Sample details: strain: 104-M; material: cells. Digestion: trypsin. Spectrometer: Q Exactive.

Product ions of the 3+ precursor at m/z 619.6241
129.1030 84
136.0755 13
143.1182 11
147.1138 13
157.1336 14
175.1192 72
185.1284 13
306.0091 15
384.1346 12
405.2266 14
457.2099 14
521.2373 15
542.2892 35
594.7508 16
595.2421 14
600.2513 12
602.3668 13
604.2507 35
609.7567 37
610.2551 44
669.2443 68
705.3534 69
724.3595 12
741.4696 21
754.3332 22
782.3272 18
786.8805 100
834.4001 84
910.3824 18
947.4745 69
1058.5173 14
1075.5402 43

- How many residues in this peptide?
  Residues: 16.

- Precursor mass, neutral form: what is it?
  Take the m/z, subtract 1.00728, multiply what remains by 3, and you get 1855.850 Da.

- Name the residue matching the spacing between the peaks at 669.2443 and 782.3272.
  Spacing 113.0829 -> leucine or isoleucine (L/I), residue mass 113.0841.

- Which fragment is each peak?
  - 175.12: y1
- 405.23: y3
- 542.29: y4
- 705.35: y5
- 834.40: y6
- 947.47: y7
- 1075.54: y8
- 384.13: b3
- 669.24: b7
- 782.33: b8
- 910.38: b9
- 1058.52: y8-NH3
- 754.33: a8
- 136.08: imm Y

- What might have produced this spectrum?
  DMHGGNGIQIEYHVMR - very strong

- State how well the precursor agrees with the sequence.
  The computed m/z is 619.6225; the error is therefore +2.5 ppm.

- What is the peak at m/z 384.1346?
  Ion b3 is the peak at m/z 384.1346: the first 3 residues (DMH), charge 1+.